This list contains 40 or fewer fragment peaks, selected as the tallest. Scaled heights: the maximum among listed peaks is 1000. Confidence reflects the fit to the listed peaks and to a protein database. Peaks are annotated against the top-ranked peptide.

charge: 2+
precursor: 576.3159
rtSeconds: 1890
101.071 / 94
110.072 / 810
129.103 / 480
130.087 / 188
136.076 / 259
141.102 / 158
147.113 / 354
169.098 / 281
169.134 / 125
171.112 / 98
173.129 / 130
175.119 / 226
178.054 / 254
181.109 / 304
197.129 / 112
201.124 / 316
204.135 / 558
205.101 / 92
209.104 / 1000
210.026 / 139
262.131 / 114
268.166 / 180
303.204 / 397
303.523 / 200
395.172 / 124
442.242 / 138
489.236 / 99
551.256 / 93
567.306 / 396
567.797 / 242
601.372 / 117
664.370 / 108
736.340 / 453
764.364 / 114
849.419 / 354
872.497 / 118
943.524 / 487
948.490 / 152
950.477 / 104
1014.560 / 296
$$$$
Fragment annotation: 147.113 (y1), 204.135 (y2), 303.204 (y3), 601.372 (y7), 872.497 (y10), 943.524 (y11), 1014.560 (y12), 209.104 (b2), 395.172 (b4), 551.256 (b6), 736.340 (b9), 849.419 (b10), 948.490 (b11), 129.103 (y1-H2O), 130.087 (y1-NH3), 262.131 (b3-H2O), 181.109 (a2), 567.306 (prec-H2O 2+), 567.797 (prec-NH3 2+), 110.072 (imm H)
Assignment: HAADGVGGAIVGK (99%)
Modifications: none; Molecular formula: C49H82N16O16; Mass error: +6.7 ppm; Cleavages seen: 9 of 12; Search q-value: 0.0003; Protein match: 1-(5-phosphoribosyl)-5-[(5-phosphoribosylamino)methylideneamino] imidazole-4-carboxamide isomerase (hisA, A0ABT6TPP7); Neutral mass: 1150.617 Da; Order taken from the database: G5-V6, G7-A9

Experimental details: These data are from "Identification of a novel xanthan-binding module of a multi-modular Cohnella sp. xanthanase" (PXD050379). The sample is from Cohnella sp. The digestion used trypsin. Acquired on Q Exactive HF with HCD.